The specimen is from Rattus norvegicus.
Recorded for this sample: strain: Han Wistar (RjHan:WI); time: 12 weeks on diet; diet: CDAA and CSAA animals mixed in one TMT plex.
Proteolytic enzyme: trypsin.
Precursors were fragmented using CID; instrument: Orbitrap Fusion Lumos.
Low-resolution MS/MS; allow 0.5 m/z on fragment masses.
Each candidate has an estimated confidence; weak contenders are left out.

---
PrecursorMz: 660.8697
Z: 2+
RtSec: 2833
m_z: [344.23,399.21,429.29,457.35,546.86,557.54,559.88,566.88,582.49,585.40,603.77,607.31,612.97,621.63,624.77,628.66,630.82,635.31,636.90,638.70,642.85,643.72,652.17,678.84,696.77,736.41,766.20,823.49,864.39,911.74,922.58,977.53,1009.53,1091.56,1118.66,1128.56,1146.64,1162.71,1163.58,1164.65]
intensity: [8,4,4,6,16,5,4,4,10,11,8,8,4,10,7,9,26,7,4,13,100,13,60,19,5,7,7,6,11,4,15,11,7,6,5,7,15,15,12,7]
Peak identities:
* 399.21 = y(3)
* 635.31 = y(5)
* 736.41 = y(6)
* 864.39 = y(7)
* 977.53 = y(8)
* 344.23 = b(1)
* 457.35 = b(2)
* 585.40 = b(3)
* 823.49 = b(5)
* 922.58 = b(6)
* 1009.53 = b(7)
* 1146.64 = b(8)
* 1128.56 = b(8)-H2O
* 429.29 = a(2)
* 1118.66 = a(8)
* 652.17 = precursor-H2O^2+
Suggested sequence: [+229.1629]-NLQTHVSHR
Certainty: 99%
Modifications: a TMT 6/10/11-plex tag on the N-terminus | Theoretical neutral mass: 1319.7261 Da | Matched intensity: 37% | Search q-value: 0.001 | Protein match: Peroxisomal acyl-coenzyme A oxidase 1 (Acox1, P07872) | Protein positions: 501-509